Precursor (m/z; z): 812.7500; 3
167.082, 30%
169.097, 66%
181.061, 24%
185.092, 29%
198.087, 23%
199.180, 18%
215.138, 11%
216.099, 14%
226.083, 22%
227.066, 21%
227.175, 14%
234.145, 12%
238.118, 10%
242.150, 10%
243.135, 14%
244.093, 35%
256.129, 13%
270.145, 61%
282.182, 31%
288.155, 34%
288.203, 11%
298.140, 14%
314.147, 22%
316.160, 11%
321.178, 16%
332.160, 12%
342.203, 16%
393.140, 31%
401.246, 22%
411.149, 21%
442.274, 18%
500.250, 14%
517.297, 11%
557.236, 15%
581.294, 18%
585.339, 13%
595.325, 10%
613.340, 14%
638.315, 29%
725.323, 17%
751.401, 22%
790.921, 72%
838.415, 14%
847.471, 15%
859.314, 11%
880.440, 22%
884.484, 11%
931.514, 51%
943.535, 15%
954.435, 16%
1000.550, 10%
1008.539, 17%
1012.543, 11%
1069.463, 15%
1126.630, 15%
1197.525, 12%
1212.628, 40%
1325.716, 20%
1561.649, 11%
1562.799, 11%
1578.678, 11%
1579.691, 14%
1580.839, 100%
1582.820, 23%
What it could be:
#1 QDPSFPAIPSALGFKELGPYSSK | 90%
PTMs: none; Calculated monoisotopic mass: 2435.2373 Da; Precursor error: -3.7 ppm; Explained intensity: 61%; Protein match: Calpain-2 catalytic subunit (CAPN2, P17655); Position in protein: 47-69; Observed mass: 2435.228 Da; Order taken from the database: Q1-D2, P3-F5, P6-A7, P9-A11, G13-F14, P19-Y20, S22-K23
Peaks accounted for:
234.145	y(2)
321.178	y(3)
581.294	y(5)
638.315	y(6)
751.401	y(7)
880.440	y(8)
1008.539	y(9)
1212.628	y(11)
1325.716	y(12)
1580.839	y(15)
790.921	y(15) 2+
847.471	y(16) 2+
931.514	y(18) 2+
244.093	b(2)
226.083	b(2)-H2O
227.066	b(2)-NH3
411.149	b(4)-NH3
557.236	b(5)-H2O
725.323	b(7)-H2O
838.415	b(8)-H2O
216.099	a(2)
167.082	PS-H2O internal
169.097	PA internal
185.092	PS internal
215.138	EL-CO internal
238.118	PSA-H2O internal
242.150	ALG internal
243.135	EL internal
256.129	PSA internal
282.182	PAI internal
332.160	PSF internal
500.250	PSFPA internal
613.340	PSFPAI internal

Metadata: The material is from Homo sapiens. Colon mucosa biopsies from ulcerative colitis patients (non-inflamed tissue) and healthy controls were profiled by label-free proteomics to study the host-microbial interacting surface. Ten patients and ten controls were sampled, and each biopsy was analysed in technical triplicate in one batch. Experimental condition: material: colon mucosa biopsy (sigmoid); clinical group: ulcerative colitis (non-inflamed tissue); method: nanoLC C18, Q Exactive Plus, positive DDA, label-free. Acquired with HCD fragmentation.